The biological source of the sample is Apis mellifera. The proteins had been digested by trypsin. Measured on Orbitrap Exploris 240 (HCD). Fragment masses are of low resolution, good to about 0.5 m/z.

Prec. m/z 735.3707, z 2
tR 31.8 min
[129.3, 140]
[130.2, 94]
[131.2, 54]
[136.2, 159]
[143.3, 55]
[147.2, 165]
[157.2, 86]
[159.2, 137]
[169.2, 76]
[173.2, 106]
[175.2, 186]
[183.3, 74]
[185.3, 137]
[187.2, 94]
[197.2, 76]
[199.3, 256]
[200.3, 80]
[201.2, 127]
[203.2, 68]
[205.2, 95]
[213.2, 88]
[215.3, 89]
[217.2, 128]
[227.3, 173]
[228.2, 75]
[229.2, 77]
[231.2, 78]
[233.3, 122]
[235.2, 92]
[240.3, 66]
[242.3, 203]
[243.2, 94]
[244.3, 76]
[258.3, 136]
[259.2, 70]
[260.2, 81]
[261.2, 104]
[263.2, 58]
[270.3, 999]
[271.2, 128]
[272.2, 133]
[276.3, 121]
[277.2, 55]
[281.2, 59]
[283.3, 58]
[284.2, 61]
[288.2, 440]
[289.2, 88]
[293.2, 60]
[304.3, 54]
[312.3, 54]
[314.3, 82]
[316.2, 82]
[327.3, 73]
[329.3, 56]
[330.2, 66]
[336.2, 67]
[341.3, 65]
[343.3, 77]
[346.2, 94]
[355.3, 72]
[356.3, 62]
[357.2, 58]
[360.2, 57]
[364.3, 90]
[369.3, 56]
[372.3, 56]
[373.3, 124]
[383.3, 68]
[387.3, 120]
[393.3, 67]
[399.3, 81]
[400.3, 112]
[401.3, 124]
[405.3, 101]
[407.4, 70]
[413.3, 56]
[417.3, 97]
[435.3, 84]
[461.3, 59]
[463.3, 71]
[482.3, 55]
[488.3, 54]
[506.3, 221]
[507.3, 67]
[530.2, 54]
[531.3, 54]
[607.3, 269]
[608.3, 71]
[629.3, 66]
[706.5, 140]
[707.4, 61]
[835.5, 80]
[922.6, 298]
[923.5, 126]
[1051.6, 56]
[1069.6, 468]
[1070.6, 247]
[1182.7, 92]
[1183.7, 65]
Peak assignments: [(147.2, "y(1)"), (276.3, "y(2)"), (405.3, "y(3)"), (506.3, "y(4)"), (607.3, "y(5)"), (706.5, "y(6)"), (835.5, "y(7)"), (922.6, "y(8)"), (1069.6, "y(9)"), (1182.7, "y(10)"), (175.2, "b(2)"), (288.2, "b(3)"), (401.3, "b(4)"), (129.3, "y(1)-18"), (387.3, "y(3)-18"), (488.3, "y(4)-18"), (1051.6, "y(9)-18"), (157.2, "b(2)-18"), (270.3, "b(3)-18"), (383.3, "b(4)-18"), (260.2, "a(3)"), (373.3, "a(4)"), (507.3, "y(4) M+1"), (608.3, "y(5) M+1"), (707.4, "y(6) M+1"), (923.5, "y(8) M+1"), (1070.6, "y(9) M+1"), (1183.7, "y(10) M+1")]
Top candidate: SSLIFSEVTTEEK
Estimated confidence: secure, 99%
Lower-ranked matches: -
Elemental formula: C64H104N14O25
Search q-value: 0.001
From protein: Leucine-rich repeat-containing protein DDB_G0290503 (LOC113219404, A0A7M7SSA8)
Residues: 229-241
Organism: Apis mellifera
Observed mass: 1468.727 Da
Stretches of unproven order: none